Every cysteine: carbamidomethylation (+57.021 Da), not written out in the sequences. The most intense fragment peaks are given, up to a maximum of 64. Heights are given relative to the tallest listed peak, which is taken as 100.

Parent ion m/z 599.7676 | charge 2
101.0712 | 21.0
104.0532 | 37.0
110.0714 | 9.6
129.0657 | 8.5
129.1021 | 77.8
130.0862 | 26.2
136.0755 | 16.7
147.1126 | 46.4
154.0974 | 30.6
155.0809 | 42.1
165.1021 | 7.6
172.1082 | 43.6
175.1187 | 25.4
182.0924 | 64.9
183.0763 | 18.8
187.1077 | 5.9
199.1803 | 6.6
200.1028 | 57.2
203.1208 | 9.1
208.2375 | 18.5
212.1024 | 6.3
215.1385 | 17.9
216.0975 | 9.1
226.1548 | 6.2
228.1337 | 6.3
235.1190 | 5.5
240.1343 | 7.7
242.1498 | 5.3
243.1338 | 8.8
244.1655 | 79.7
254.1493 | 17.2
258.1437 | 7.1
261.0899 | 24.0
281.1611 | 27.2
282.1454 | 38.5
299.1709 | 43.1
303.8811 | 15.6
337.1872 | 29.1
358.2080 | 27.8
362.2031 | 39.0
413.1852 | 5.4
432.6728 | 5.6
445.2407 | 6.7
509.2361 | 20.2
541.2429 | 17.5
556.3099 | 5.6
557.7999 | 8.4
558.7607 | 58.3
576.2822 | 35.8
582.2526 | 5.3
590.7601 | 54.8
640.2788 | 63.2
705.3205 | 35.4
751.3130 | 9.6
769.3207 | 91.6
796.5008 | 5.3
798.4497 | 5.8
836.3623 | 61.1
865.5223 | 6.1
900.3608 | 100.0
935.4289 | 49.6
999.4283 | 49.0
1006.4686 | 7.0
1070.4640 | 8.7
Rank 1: QAVMEMM[Oxidation]SQK
Confidence: 0.98
Next best: -
Modifications: oxidation on M7 | Calculated mass: 1197.5192 Da | Cleavages seen: 8 of 9 | Species: Homo sapiens | Order not shown by the fragments: S8-Q9
Fragment assignments: y7 (900.3608), y6 (769.3207), y1-H2O (129.1021), b2-H2O (182.0924), y5 (640.2788), y7-CH4SO (836.3623), b2 (200.1028), prec-H2O++ (590.7601), y8-CH4SO (935.4289), y8 (999.4283), y1 (147.1126), a2 (172.1082), b3 (299.1709), y3 (362.2031), b3-NH3 (282.1454), immonium M (104.0532), y5-CH4SO (576.2822), y6-CH4SO (705.3205), b3-H2O (281.1611), y1-NH3 (130.0862), internal ME (261.0899), a1 (101.0712), y4 (509.2361), b2-NH3 (183.0763), b5-H2O (541.2429), y6-H2O (751.3130), internal SQ (216.0975), y9 (1070.4640), y2-NH3 (258.1437), y9-CH4SO (1006.4686), y4-CH4SO (445.2407), b4-NH3 (413.1852)

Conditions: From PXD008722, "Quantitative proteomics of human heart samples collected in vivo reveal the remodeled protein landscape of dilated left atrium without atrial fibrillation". Organism of origin: Homo sapiens. Recorded for this sample: material: right atrium biopsy; clinical group: mitral valve regurgitation; fraction: 6. Proteolytic enzyme: trypsin. Setup: Q Exactive, HCD.